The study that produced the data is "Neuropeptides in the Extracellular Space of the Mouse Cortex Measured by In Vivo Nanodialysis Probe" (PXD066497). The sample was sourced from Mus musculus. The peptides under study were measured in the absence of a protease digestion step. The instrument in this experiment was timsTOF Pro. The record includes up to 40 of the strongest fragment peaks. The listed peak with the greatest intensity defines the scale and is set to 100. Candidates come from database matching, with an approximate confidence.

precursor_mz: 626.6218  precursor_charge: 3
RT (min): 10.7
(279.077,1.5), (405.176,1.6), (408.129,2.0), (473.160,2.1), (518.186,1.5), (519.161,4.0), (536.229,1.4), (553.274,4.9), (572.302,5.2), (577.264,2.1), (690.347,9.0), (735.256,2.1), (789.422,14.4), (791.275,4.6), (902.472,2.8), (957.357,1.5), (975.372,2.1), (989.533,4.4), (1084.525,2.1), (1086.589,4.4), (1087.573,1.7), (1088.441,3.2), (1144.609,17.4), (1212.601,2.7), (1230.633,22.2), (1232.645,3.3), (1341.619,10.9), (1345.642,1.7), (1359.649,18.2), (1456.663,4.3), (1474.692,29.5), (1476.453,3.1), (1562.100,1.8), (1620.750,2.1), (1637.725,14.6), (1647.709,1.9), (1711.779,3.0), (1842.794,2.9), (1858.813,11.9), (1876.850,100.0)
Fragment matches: 572.30 y10^2+ | 690.35 y5 | 735.26 b6 | 789.42 y6 | 989.53 y8 | 1086.59 y9 | 1230.63 y11 | 1474.69 y13 | 1620.75 y14-17
Peptide candidates:
#1 [-17.0265]-QEYDESGPSIVHRKCF 0.90
Modifications: cyclisation to pyroglutamate on the N-terminus; Calculated monoisotopic mass: 1876.8414 Da; Mass error: +1.2 ppm; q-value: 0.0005; Order taken from the database: Q1-Y3, D4-E5, S9-I10, H12-F16